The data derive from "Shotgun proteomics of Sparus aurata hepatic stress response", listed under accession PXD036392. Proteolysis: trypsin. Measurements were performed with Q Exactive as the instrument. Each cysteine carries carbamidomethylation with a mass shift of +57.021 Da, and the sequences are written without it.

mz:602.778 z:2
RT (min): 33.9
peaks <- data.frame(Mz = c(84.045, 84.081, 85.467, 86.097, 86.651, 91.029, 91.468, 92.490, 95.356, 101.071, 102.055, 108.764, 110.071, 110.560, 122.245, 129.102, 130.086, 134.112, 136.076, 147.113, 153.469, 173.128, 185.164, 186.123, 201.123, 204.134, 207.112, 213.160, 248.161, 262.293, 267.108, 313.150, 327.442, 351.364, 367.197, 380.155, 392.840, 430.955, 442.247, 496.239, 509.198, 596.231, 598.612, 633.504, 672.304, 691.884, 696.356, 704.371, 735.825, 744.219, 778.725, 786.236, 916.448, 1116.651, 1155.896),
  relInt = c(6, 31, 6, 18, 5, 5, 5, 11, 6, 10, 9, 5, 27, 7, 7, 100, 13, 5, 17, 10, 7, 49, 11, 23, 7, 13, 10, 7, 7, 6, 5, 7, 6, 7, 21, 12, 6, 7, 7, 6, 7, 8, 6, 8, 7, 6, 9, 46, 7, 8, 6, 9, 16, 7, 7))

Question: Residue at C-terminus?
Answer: That is lysine (K).

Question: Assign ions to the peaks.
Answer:
y1-H2O: 129.102
immonium K-NH3: 84.081
immonium H: 110.071
y2-H2O: 186.123
y3: 367.197
immonium L/I: 86.097
immonium Y: 136.076
y2: 204.134
y1-NH3: 130.086
b3: 380.155
y1: 147.113
y6: 696.356
immonium E: 102.055
b5: 596.231
b4: 509.198
immonium E-H2O: 84.045
y4: 496.239

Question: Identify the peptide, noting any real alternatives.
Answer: (ac)-AEHESLEYGK
Confidence in the match: 0.99
Competing matches: nothing close

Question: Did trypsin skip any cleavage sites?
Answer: Zero.